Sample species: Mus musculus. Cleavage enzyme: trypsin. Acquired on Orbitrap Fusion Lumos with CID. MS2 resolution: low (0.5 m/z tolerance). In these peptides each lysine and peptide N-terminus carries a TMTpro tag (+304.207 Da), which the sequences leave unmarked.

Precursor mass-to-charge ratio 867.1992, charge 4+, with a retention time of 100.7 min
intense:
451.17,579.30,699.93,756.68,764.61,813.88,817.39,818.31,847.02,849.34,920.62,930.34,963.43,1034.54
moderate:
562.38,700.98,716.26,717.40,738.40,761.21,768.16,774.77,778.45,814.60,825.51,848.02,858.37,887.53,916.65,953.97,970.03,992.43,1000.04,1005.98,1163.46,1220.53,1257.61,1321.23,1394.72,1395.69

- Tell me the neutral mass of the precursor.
  Using (m/z − 1.00728) × 4, the mass is 3464.768 Da.

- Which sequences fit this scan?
  LLDGNPLDGQAEVFGSDDDHIQFVQK
Conf.: almost certain

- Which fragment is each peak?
  y12²⁺ = 847.02; y13²⁺ = 920.62; y17³⁺ = 756.68; b11²⁺ = 699.93; y2 = 579.30; b13²⁺ or y19³⁺ = 813.88; y1 = 451.17; y15²⁺ = 1034.54; y11²⁺ = 818.31; b5 = 817.39; b22²⁺ = 1321.23; y10²⁺ = 774.77; b14²⁺ = 887.53; b23²⁺ = 1394.72; y14²⁺ = 970.03; y2-NH3 = 562.38; y19²⁺ = 1220.53; y9²⁺ = 717.40; y4 = 825.51